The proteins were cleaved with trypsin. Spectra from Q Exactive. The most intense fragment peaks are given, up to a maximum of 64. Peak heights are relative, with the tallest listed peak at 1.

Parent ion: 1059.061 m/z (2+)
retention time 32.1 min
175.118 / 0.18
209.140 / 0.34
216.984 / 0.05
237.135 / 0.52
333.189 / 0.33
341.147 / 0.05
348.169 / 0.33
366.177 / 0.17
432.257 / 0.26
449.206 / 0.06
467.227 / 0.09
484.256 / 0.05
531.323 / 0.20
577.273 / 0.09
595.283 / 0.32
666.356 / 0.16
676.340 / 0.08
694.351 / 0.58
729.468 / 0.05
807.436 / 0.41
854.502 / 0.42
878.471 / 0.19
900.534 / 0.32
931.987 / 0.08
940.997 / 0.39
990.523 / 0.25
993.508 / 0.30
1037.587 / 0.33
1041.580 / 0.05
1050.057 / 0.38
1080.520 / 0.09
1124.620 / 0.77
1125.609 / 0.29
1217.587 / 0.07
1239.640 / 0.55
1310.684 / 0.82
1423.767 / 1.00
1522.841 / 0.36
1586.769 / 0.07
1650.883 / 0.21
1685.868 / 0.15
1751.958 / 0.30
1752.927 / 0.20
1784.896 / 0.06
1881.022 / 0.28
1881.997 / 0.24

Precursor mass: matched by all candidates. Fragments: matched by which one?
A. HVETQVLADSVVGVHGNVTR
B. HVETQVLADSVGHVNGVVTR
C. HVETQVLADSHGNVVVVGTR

C, sequence HVETQVLADSHGNVVVVGTR.

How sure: near certain, 99%
Annotated peaks: 175.118 = y1+, 209.140 = a2+, 237.135 = b2+, 333.189 = y3+, 348.169 = b3-H2O+, 366.177 = b3+, 432.257 = y4+, 449.206 = b4-H2O+, 467.227 = b4+, 531.323 = y5+, 577.273 = b5-H2O+, 595.283 = b5+, 666.356 = a6+, 676.340 = b6-H2O+, 694.351 = b6+, 729.468 = y7+, 807.436 = b7+, 878.471 = b8+, 900.534 = y9+, 931.987 = y18-H2O++, 940.997 = y18++, 990.523 = y19++, 993.508 = b9+, 1037.587 = y10+, 1050.057 = p-H2O++, 1080.520 = b10+, 1124.620 = y11+, 1217.587 = b11+, 1239.640 = y12+, 1310.684 = y13+, 1423.767 = y14+, 1522.841 = y15+, 1586.769 = b15+, 1650.883 = y16+, 1685.868 = b16+, 1751.958 = y17+, 1784.896 = b17+